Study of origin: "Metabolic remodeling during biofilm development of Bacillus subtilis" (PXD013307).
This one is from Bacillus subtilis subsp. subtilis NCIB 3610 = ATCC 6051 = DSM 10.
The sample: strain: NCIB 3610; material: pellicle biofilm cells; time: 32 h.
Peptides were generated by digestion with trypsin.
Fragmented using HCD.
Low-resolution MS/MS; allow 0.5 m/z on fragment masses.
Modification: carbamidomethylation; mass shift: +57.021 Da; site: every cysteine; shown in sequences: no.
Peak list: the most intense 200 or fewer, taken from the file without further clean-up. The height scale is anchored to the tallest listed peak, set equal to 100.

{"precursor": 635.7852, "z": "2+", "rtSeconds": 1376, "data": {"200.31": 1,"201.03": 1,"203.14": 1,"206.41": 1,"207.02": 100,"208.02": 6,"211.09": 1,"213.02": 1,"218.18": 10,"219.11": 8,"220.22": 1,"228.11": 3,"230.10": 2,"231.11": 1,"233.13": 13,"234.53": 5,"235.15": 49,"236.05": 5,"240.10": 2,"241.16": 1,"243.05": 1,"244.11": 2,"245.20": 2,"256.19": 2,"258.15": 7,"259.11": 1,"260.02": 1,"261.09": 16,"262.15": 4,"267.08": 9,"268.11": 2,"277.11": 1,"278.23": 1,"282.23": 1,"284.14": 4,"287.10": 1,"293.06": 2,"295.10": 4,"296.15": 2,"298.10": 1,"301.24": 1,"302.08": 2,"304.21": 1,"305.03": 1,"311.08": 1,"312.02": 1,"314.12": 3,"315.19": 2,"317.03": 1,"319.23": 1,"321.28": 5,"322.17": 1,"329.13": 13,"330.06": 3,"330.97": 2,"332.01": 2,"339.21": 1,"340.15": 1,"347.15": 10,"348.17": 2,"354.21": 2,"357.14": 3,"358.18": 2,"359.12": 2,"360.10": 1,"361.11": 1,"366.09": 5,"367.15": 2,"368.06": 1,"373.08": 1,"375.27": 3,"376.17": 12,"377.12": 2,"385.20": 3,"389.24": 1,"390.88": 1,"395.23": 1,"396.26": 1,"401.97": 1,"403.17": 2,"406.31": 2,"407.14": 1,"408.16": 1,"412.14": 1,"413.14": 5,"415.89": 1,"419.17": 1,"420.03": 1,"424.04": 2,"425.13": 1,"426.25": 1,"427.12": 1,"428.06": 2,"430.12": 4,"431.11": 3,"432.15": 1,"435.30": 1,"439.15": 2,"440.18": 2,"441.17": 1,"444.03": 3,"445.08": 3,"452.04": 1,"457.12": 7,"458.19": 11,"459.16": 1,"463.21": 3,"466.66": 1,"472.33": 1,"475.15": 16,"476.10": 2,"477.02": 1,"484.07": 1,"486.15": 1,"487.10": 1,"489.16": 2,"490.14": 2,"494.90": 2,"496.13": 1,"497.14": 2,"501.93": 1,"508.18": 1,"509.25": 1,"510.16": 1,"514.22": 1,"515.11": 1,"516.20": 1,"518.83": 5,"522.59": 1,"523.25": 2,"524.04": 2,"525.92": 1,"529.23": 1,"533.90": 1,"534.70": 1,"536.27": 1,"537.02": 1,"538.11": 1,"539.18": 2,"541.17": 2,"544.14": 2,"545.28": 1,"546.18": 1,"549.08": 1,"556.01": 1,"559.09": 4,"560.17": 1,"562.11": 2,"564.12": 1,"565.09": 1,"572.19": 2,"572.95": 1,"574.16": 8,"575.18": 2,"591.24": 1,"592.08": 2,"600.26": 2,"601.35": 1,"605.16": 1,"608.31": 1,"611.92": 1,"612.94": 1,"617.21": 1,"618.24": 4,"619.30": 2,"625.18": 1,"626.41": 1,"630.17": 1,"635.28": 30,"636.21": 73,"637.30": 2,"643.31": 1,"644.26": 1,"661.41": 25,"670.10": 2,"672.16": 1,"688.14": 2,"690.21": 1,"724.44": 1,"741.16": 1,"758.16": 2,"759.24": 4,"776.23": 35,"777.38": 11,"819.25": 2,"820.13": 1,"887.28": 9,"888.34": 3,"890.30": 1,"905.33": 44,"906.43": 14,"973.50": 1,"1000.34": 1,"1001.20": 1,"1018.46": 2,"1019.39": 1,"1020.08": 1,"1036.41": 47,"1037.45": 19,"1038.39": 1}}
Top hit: AYMEDSVQEAK
Reliability: confident, 99%
Calculated monoisotopic mass: 1269.5547 Da; Share of listed intensity explained: 50%; Cleavages seen: 8 of 10; From protein: DNA polymerase I (polA, O34996); Observed mass: 1269.556 Da
Labelled peaks:
- 207.02: a2
- 235.15: b2
- 1036.41: y9
- 905.33: y8
- 776.23: y7
- 661.41: y6
- 1037.45: y9 iso1
- 475.15: y4
- 906.43: y8 iso1
- 329.13: y3-H2O
- 458.19: y4-NH3
- 777.38: y7 iso1
- 218.18: y2
- 347.15: y3
- 887.28: y8-H2O
- 574.16: y5
- 457.12: y4-H2O
- 366.09: b3
- 759.24: y7-NH3
- 575.18: y5 iso1
- 476.10: y4 iso1
- 1018.46: y9-H2O
- 459.16: y4-NH3 iso1
- 1019.39: y9-H2O iso1